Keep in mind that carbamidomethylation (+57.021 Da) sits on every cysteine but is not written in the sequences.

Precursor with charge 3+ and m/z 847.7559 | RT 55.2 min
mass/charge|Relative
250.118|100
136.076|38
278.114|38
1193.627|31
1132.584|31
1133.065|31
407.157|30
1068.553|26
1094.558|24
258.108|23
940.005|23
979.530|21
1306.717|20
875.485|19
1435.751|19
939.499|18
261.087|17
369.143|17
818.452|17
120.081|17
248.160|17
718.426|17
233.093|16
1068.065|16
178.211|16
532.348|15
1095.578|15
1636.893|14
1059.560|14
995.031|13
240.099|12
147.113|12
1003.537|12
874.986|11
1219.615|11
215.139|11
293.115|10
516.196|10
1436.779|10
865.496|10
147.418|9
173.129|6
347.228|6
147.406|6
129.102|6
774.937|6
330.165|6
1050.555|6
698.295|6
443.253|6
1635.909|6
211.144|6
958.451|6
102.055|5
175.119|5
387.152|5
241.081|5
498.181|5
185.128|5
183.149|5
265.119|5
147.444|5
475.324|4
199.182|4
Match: NYEEQEISLEIVDNFWGKVTK
Probability: 0.99
Modified residues: none | Molecular formula: C115H173N27O38 | Calculated mass: 2540.2435 Da | Matched intensity: 80% | Backbone bonds with an ion: 19 of 20 | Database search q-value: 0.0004 | Precursor neutral mass: 2540.246 Da | Residues whose order the peaks leave open: N1-Y2
Labelled peaks: 250.118: a2 | 136.076: imm(Y) | 278.114: b2 | 1193.627: y10 | 1132.584: y19++ | 407.157: b3 | 1068.553: y18++ isotope | 1094.558: y9 | 258.108: int EQ | 940.005: y16++ isotope | 979.530: y8 | 1306.717: y11 | 875.485: y15++ isotope | 1435.751: y12 | 939.499: y16++ | 261.087: b2-NH3 | 369.143: int EEQ-H2O | 818.452: y14++ | 120.081: imm(F) | 248.160: y2 | 718.426: y6 | 1068.065: y18++ | 532.348: y5 | 1095.578: y9 isotope | 1059.560: y18-NH3++ | 995.031: y17-NH3++ | 240.099: int EQ-H2O | 147.113: y1 | 1003.537: y17++ | 874.986: y15++ | 293.115: int YE | 516.196: int EEQE | 865.496: y7 | 347.228: y3 | 129.102: y1-H2O | 774.937: y13++ | 330.165: int EIS | 443.253: int EISL | 102.055: imm(E) | 387.152: int EEQ | 265.119: int YE-CO | 475.324: y4

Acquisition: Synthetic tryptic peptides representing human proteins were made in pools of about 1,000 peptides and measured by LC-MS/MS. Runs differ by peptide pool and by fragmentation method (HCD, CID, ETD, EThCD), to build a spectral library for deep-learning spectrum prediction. Experimental condition: run type: standard; material: synthetic tryptic peptide pool. Tandem mass spectra were obtained on Orbitrap Fusion ETD by means of HCD fragmentation. Material: synthetic peptides.